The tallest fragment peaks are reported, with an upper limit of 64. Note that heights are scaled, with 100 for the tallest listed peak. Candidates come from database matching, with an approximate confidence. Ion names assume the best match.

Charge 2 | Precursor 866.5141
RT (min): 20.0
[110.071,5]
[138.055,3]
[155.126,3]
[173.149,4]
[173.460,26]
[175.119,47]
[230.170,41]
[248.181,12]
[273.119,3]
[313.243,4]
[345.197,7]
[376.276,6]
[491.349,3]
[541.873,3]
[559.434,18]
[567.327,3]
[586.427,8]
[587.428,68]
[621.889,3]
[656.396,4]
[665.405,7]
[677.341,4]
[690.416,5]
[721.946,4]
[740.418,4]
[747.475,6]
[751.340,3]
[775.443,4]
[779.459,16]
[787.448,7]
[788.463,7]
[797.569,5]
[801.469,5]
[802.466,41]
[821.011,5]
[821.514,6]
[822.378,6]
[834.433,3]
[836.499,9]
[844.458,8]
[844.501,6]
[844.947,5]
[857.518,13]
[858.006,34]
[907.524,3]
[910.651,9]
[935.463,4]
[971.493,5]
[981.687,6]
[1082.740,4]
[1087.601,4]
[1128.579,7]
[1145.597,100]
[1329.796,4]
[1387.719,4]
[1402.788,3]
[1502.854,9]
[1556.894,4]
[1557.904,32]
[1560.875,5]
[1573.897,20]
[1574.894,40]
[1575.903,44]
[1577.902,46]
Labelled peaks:
m/z 1145.597: y10
m/z 587.428: b1
m/z 175.119: y1
m/z 230.170: whole tag
m/z 858.006: prec-NH3(2+)
m/z 1557.904: b10
m/z 559.434: a1
m/z 779.459: b10(2+)
m/z 857.518: prec-H2O(2+)
m/z 910.651: b4
m/z 665.405: b8(2+)
m/z 1128.579: y10-NH3
m/z 822.378: y7
m/z 981.687: b5
m/z 797.569: b3
m/z 656.396: b8-H2O(2+)
m/z 721.946: b9(2+)
m/z 935.463: y8
m/z 1329.796: b8
m/z 1082.740: b6
m/z 621.889: b7(2+)
m/z 273.119: y2-NH3
m/z 491.349: b5(2+)
m/z 541.873: b6(2+)
m/z 751.340: y6
Candidates, best first: {"[TMT6plex]-K[TMT6plex]PLIATC[Carbamidomethyl]SLDR": "99%"}
Molecular formula: C70[13C]8H136N18[15N]2O21S
Calculated monoisotopic mass: 1731.0119 Da
Intensity explained: 53%
Bonds covered: 9 of 10
Protein's organism: Homo sapiens
Residues whose order the peaks leave open: P2-L3

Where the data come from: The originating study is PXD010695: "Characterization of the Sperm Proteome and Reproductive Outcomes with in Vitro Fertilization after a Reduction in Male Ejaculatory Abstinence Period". The material is from Homo sapiens. Proteolysis was carried out with trypsin. The fragmentation method was HCD, and the measurements were made on Orbitrap Fusion.